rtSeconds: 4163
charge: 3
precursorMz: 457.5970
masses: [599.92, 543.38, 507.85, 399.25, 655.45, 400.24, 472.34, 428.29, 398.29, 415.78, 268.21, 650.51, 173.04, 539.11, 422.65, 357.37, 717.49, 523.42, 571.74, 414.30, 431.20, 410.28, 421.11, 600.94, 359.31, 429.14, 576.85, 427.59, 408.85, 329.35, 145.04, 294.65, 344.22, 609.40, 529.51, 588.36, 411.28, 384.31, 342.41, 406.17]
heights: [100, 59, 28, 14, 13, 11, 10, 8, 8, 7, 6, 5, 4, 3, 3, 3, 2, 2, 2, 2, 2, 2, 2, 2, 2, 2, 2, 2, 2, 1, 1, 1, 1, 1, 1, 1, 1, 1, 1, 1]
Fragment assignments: {"y5": 717.49, "y6^2+": 415.78, "y7^2+": 472.34, "y8^2+": 507.85, "y9^2+": 543.38, "y10^2+": 599.92, "y11^2+": 650.51, "b2": 173.04, "b4": 357.37, "b5": 428.29, "b3-H2O": 268.21, "b5-H2O": 410.28, "b6-H2O": 523.42, "b5 iso1": 429.14}
Top candidate: ATLAALIEHLYR
Match probability: 99%
Chemical formula: C63H103N17O17
Theoretical neutral mass: 1369.7718 Da
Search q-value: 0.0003
Observed mass: 1369.769 Da

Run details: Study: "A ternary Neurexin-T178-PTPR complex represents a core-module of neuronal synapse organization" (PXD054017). The study covers Mus musculus and Rattus norvegicus. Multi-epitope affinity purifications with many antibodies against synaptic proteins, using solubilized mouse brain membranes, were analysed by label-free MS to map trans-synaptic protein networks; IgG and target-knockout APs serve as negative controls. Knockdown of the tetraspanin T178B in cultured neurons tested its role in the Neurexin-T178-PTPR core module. Digested with trypsin. Fragmentation technique: CID. Fragment masses are of low resolution, good to about 0.5 m/z.